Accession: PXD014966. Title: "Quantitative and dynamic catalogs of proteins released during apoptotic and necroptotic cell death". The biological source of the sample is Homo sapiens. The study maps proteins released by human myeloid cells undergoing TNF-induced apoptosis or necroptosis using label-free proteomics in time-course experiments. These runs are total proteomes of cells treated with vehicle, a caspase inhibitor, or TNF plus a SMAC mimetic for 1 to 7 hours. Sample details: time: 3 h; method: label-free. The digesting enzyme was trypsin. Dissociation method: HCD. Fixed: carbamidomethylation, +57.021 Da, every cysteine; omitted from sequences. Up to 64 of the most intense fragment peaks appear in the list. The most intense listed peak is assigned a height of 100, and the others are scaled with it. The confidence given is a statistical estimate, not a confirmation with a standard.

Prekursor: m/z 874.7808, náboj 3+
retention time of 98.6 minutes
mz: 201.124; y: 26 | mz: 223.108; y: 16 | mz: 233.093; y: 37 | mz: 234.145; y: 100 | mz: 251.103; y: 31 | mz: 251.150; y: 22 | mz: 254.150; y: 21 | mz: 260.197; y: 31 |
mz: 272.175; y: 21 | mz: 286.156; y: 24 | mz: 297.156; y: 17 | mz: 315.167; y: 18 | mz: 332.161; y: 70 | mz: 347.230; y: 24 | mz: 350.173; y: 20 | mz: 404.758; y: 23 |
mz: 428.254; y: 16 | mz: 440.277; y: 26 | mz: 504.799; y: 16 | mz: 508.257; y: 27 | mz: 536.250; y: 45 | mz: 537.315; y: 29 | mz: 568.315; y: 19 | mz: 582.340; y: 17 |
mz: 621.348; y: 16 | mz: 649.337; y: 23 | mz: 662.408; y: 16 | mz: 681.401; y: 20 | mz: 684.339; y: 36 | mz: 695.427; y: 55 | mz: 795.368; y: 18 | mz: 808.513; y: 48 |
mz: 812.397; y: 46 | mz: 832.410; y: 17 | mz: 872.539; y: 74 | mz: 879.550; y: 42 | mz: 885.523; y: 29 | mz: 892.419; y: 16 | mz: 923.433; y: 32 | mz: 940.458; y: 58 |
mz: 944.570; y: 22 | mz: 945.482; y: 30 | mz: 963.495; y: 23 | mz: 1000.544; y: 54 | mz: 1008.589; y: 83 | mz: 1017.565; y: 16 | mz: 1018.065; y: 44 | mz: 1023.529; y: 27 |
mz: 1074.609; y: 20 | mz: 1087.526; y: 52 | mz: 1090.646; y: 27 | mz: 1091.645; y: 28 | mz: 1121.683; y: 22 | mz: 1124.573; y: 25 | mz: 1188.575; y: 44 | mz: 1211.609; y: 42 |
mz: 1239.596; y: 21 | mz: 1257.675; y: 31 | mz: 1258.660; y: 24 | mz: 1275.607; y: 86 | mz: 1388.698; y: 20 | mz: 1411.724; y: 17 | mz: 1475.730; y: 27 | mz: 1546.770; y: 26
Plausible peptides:
1. YSVWIGGSILASLSTFQQM(ox)W(kyn)ISK | probable, 90%
Mods: oxidation on M19 and oxidation to kynurenine on W20 | Chemical formula: C121H184N28O35S | Monoisotopic mass: 2621.3200 Da | Error: +0.2 ppm | Matched intensity: 52% | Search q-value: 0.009
Fragment annotation: 234.145 [y2] | 347.230 [y3] | 684.339 [y5] | 812.397 [y6] | 940.458 [y7] | 1087.526 [y8] | 1188.575 [y9] | 1275.607 [y10] | 1388.698 [y11] | 1475.730 [y12] | 1546.770 [y13] | 251.103 [b2] | 350.173 [b3] | 536.250 [b4] | 649.337 [b5] | 963.495 [b9] | 795.368 [y6-NH3] | 923.433 [y7-NH3] | 1023.529 [y8-CH4SO] | 1124.573 [y9-CH4SO] | 1211.609 [y10-CH4SO] | 1411.724 [y12-CH4SO] | 233.093 [b2-H2O] | 332.161 [b3-H2O] | 945.482 [b9-H2O] | 223.108 [a2] | 508.257 [a4] | 201.124 [internal-SI] | 286.156 [internal-VW] | 315.167 [internal-IGGS]